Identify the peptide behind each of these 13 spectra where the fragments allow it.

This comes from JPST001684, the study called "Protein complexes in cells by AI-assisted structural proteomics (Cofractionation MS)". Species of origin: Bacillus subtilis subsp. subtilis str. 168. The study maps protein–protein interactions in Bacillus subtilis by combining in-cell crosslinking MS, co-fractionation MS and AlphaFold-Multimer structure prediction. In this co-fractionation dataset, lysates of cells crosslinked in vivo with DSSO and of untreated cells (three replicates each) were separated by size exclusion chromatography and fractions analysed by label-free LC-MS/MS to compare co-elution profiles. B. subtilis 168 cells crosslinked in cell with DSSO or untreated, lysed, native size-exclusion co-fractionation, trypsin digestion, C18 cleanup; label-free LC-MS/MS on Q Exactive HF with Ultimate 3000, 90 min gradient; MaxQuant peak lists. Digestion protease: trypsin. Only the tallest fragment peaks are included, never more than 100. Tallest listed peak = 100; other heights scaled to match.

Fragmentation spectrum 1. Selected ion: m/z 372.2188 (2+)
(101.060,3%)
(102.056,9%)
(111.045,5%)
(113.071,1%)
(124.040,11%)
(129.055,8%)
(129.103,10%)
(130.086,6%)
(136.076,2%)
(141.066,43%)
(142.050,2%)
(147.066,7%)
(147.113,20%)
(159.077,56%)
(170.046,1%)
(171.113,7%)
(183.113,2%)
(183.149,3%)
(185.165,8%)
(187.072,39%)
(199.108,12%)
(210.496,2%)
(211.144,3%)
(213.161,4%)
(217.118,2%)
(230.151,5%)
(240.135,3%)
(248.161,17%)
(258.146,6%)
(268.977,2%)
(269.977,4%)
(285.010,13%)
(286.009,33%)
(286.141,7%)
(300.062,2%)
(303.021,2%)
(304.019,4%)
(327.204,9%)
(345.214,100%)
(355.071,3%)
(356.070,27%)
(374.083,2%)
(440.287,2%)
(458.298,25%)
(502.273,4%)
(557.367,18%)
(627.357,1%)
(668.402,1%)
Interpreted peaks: {"102.056": "E immonium", "129.103": "y1-H2O", "130.086": "y1-NH3", "147.113": "y1", "159.077": "a2", "171.113": "int. PT-CO", "183.149": "int. LP-CO", "185.165": "int. VL-CO", "187.072": "b2", "199.108": "int. PT", "211.144": "int. LP", "213.161": "int. VL", "230.151": "y2-H2O", "248.161": "y2", "258.146": "a3", "286.141": "b3", "327.204": "y3-H2O", "345.214": "y3", "440.287": "y4-H2O", "458.298": "y4", "557.367": "y5", "668.402": "y6-H2O"}
Sequences that fit:
1. GEVLPTK: fairly high, 95%
Taxon: Bacillus subtilis
Observed mass: 742.423 Da

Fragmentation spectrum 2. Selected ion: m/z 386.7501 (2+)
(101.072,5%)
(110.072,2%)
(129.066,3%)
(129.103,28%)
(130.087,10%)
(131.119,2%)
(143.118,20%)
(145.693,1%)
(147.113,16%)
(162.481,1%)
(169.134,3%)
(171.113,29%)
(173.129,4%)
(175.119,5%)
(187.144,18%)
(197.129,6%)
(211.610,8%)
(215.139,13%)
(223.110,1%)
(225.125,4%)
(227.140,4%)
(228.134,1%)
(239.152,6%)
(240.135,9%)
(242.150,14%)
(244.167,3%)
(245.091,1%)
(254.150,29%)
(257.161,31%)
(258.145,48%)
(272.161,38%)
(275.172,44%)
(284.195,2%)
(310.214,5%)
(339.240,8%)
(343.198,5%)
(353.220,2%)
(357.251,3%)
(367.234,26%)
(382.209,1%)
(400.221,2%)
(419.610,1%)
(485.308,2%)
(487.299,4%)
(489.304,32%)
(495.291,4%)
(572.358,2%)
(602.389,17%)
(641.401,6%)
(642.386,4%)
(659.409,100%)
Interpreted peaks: {"101.072": "Q immonium", "129.103": "y1-H2O", "130.087": "y1-NH3", "143.118": "a2", "147.113": "y1", "171.113": "b2", "187.144": "int. LT-CO", "197.129": "int. LT-H2O", "215.139": "int. LT", "242.150": "int. IQ", "254.150": "int. GLT-H2O", "257.161": "y2-H2O", "258.145": "y2-NH3", "272.161": "int. GLT", "275.172": "y2", "284.195": "b3", "343.198": "int. TIQ", "367.234": "b4-H2O", "489.304": "y4", "602.389": "y5", "641.401": "y6-H2O", "642.386": "y6-NH3", "659.409": "y6"}
Sequences that fit:
1. IGLTIQK: medium, 80%
Observed mass: 771.486 Da

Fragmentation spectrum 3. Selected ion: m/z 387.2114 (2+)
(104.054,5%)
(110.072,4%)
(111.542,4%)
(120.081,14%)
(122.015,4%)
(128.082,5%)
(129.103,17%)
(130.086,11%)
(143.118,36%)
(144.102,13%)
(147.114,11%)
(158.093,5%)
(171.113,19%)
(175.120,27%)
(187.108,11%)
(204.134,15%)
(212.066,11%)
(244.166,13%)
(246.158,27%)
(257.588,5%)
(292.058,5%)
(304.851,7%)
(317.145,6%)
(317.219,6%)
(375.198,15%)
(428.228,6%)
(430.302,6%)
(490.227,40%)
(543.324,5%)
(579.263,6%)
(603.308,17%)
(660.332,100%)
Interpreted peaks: {"143.118": "a2", "158.093": "y1-NH3", "171.113": "b2", "175.120": "y1", "246.158": "y2", "375.198": "y3", "490.227": "y4", "603.308": "y5", "660.332": "y6"}
Sequences that fit:
1. LGIDEAR: high, 99%
Taxon: Bacillus subtilis
Observed mass: 772.408 Da

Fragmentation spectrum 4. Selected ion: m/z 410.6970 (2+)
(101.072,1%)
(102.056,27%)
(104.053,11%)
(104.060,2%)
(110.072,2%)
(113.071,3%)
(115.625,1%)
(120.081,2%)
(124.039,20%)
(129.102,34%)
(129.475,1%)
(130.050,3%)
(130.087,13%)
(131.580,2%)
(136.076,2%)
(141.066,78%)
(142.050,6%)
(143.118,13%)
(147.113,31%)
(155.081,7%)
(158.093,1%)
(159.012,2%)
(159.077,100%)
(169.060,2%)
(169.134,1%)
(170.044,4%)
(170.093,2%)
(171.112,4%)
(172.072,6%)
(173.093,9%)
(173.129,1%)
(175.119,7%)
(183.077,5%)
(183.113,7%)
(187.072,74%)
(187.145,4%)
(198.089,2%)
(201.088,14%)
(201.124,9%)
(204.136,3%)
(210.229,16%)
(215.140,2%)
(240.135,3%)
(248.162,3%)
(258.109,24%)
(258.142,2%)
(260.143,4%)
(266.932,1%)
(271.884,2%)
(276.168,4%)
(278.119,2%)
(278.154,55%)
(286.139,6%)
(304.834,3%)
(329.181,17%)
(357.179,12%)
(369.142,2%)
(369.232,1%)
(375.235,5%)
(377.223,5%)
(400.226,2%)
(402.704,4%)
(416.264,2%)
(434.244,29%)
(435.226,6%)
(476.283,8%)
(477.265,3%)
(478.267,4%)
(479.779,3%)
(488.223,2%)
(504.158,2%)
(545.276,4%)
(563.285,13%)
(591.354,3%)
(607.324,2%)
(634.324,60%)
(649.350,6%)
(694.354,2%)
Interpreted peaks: {"102.056": "E immonium", "104.053": "M immonium", "129.102": "y1-H2O", "130.087": "y1-NH3", "147.113": "y1", "159.077": "a2", "169.060": "b2-H2O", "173.093": "int. EA-CO", "183.077": "int. EA-H2O", "187.072": "b2", "201.088": "int. EA", "258.109": "b3", "260.143": "y2-H2O", "278.154": "y2", "286.139": "int. EGV", "357.179": "int. AEGV", "369.142": "b4-H2O", "377.223": "y3", "434.244": "y4", "545.276": "y5-H2O", "563.285": "y5", "634.324": "y6"}
Sequences that fit:
1. GEAEGVMK: fairly high, 95%
Taxon: Bacillus subtilis
Observed mass: 819.379 Da

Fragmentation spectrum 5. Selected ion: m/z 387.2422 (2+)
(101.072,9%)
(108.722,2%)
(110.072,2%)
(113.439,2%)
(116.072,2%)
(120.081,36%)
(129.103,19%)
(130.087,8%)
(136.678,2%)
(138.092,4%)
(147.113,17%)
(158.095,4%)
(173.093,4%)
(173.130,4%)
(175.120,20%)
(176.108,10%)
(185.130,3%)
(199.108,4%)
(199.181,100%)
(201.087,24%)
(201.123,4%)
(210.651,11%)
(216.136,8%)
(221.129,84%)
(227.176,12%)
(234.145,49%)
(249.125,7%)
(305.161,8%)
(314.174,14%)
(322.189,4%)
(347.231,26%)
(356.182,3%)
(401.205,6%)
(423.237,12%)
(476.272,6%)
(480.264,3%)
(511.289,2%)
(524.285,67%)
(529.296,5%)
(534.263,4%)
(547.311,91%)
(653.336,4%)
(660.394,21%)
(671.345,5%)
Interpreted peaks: {"129.103": "y1-H2O", "130.087": "y1-NH3", "147.113": "y1", "173.093": "int. AE-CO", "173.130": "int. LS-CO", "185.130": "int. IA", "199.181": "a2", "201.087": "int. AE", "201.123": "int. LS", "216.136": "y2-H2O", "227.176": "b2", "234.145": "y2", "314.174": "int. IAE", "322.189": "y6-NH3++", "347.231": "y3", "401.205": "int. AELS", "476.272": "y4", "529.296": "y5-H2O", "547.311": "y5", "660.394": "y6"}
Sequences that fit:
1. LIAELSK: high, 98%
Taxon: Bacillus subtilis
Observed mass: 772.470 Da

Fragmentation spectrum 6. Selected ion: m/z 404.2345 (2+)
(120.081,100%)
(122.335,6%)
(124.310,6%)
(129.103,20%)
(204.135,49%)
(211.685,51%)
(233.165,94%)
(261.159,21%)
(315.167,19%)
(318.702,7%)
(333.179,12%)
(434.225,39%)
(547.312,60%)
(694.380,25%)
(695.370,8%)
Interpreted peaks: {"120.081": "F immonium", "129.103": "y1-H2O", "204.135": "y2", "233.165": "a2", "261.159": "b2", "315.167": "y3-H2O", "333.179": "y3", "434.225": "y4", "547.312": "y5", "694.380": "y6"}
Sequences that fit:
1. LFITEGK: high, 98%
Taxon: Bacillus subtilis
Observed mass: 806.454 Da

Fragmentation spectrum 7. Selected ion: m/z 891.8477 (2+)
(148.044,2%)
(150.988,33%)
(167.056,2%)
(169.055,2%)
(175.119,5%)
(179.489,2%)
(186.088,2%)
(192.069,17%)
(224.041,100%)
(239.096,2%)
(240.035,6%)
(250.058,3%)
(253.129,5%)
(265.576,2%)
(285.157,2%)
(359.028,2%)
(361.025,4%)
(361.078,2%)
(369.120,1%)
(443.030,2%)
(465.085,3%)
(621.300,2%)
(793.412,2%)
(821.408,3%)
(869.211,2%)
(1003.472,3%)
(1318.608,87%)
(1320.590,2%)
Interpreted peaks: no assignments
Sequences that fit: no peptide assigned
Observed mass: 1781.681 Da

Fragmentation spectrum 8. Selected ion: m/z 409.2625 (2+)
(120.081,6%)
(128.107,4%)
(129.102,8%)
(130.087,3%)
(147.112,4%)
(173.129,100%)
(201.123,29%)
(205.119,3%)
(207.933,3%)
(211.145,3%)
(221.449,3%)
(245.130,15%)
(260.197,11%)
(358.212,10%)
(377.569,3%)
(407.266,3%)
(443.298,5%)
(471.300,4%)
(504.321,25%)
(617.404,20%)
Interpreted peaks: {"120.081": "F immonium", "129.102": "y1-H2O", "130.087": "y1-NH3", "147.112": "y1", "173.129": "a2", "201.123": "b2", "211.145": "int. LP", "245.130": "int. PF", "260.197": "y2", "358.212": "int. LPF", "407.266": "y3", "471.300": "int. LPFL", "504.321": "y4", "617.404": "y5"}
Sequences that fit:
1. TVLPFLK: fairly high, 90%
Taxon: Bacillus subtilis
Observed mass: 816.510 Da

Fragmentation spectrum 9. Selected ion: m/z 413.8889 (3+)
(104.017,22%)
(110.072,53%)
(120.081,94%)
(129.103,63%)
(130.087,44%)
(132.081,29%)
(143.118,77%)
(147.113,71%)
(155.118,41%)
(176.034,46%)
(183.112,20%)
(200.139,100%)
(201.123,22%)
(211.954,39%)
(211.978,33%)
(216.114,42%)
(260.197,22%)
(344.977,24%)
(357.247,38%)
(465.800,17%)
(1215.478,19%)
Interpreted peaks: no assignments
Sequences that fit: none found
Observed mass: 1238.645 Da

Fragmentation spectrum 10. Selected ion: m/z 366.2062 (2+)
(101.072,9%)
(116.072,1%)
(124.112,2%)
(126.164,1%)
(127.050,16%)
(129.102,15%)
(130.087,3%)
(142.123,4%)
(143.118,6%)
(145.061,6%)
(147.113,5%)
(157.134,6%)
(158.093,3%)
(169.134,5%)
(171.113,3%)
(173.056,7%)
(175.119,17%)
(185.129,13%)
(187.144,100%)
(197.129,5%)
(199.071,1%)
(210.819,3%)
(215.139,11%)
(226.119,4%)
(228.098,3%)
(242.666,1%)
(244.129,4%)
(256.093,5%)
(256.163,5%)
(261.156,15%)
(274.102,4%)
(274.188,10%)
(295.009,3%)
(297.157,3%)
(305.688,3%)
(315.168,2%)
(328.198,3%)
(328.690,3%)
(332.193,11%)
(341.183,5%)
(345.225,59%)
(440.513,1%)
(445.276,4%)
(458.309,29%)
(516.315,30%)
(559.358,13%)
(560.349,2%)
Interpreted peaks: {"145.061": "a2", "158.093": "y1-NH3", "173.056": "b2", "175.119": "y1", "256.093": "b3-H2O", "274.102": "b3", "274.188": "y2", "328.198": "y3-NH3", "328.690": "y6-H2O++", "345.225": "y3", "458.309": "y4", "559.358": "y5"}
Sequences that fit:
1. GDTLAVR: fairly high, 90%
Taxon: Bacillus subtilis
Observed mass: 730.398 Da

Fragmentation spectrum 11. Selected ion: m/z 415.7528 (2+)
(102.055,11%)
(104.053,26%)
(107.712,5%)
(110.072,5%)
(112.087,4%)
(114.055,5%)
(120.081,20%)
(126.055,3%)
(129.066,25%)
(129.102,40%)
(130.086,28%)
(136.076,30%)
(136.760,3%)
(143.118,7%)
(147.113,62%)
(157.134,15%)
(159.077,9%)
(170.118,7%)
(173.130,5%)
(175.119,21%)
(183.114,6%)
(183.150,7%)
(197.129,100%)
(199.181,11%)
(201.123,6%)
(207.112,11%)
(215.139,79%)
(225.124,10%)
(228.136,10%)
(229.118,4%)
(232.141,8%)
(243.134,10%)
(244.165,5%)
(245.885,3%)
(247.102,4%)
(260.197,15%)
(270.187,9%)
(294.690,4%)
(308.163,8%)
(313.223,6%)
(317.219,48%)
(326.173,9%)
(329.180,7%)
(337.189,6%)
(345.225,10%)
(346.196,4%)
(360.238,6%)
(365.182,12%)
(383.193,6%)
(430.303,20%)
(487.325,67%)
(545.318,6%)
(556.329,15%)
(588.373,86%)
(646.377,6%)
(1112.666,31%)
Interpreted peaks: {"102.055": "a1", "129.102": "y1-H2O", "130.086": "y1-NH3", "147.113": "y1", "159.077": "int. TG", "215.139": "a2", "225.124": "b2-H2O", "228.136": "int. GLG", "243.134": "b2", "244.165": "y5++", "260.197": "y2", "294.690": "y6++", "317.219": "y3", "326.173": "b3-H2O", "329.180": "int. TGLG", "383.193": "b4-H2O", "430.303": "y4", "487.325": "y5", "588.373": "y6"}
Sequences that fit:
1. EITGLGLK: fairly high, 95%
Taxon: Bacillus subtilis
Observed mass: 829.491 Da

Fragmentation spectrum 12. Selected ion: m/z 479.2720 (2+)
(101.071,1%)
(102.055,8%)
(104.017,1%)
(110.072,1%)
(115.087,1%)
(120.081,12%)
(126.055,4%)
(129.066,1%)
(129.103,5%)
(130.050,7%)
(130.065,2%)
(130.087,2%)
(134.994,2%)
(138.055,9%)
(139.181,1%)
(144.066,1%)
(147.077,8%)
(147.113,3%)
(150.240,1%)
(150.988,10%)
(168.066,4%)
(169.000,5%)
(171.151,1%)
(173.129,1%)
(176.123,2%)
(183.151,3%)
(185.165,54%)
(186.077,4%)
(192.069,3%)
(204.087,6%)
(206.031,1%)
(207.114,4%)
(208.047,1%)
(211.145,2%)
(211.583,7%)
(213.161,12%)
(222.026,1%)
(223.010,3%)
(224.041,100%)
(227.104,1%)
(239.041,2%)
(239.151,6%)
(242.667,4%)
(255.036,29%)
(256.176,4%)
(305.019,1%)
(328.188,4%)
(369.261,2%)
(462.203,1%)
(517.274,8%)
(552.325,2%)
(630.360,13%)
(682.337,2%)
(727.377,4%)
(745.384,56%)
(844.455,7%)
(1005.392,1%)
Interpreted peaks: {"102.055": "E immonium", "185.165": "a2", "213.161": "b2", "328.188": "b3", "517.274": "y4", "630.360": "y5", "727.377": "y6-H2O", "745.384": "y6", "844.455": "y7"}
Sequences that fit:
1. LVDLNVER: medium, 70%
Observed mass: 956.529 Da

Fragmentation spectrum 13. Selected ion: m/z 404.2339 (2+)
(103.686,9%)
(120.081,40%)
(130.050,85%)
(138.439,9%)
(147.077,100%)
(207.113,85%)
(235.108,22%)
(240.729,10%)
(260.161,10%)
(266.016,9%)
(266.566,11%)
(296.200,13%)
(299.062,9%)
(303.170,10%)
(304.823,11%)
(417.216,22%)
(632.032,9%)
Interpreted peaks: {"120.081": "F immonium", "130.050": "y1-NH3", "147.077": "y1", "207.113": "a2", "235.108": "b2", "260.161": "y2", "417.216": "b4-H2O"}
Sequences that fit:
1. SFLSLLQ: low, 55%
Observed mass: 806.453 Da